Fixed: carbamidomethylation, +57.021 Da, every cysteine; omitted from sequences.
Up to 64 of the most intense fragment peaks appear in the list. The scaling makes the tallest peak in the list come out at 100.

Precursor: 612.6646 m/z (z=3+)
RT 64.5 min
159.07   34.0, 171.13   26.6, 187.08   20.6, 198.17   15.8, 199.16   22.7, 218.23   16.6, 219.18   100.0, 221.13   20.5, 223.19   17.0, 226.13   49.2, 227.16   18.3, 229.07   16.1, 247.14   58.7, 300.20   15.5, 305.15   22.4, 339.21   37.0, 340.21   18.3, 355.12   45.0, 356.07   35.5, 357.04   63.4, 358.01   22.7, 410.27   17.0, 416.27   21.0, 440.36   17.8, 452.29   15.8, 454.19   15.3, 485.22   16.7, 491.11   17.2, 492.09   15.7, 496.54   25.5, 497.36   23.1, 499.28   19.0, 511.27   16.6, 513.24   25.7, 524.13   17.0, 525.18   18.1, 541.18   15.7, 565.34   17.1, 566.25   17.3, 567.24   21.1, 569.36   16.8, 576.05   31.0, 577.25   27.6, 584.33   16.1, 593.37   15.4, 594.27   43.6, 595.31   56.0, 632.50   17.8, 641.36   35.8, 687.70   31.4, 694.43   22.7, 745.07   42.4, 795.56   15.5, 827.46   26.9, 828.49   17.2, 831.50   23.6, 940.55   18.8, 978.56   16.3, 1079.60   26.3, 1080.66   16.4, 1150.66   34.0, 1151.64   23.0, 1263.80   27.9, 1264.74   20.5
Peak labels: {"y2 +AK": 218.23, "y3 +S": 305.15, "y4 +F": 452.29, "y5 +L": 565.34, "y6 +E": 694.43, "y7 +H": 831.50, "y8 +F": 978.56, "y9 +T": 1079.60, "y10 +A": 1150.66, "y10++": 576.05, "y11 +L": 1263.80, "y11++": 632.50, "y13++ +PQ": 745.07, "y14++ +T": 795.56, "b2 +VF": 247.14, "a2": 219.18, "y9 13C": 1080.66, "y10 13C": 1151.64, "y11 13C": 1264.74}
Best hit: VFTPQLATFHELFSAK (99%)
Modifications: none
Calculated mass: 1834.9618 Da
Backbone bonds with an ion: 12 of 15
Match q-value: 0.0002
Organism: Trypanosoma brucei
Measured neutral mass: 1834.972 Da

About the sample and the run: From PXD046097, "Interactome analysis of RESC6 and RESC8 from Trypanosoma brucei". Sample origin: Trypanosoma brucei. Sample details: strain: procyclic form 29-13; material: mitochondrial extract; extract: streptavidin pulldown of biotinylated proteins; genotype: RESC6-TurboID, RESC14 RNAi. The proteins were cleaved with trypsin. Instrument: Orbitrap Fusion Lumos, HCD. Fragment masses are of low resolution, good to about 0.5 m/z.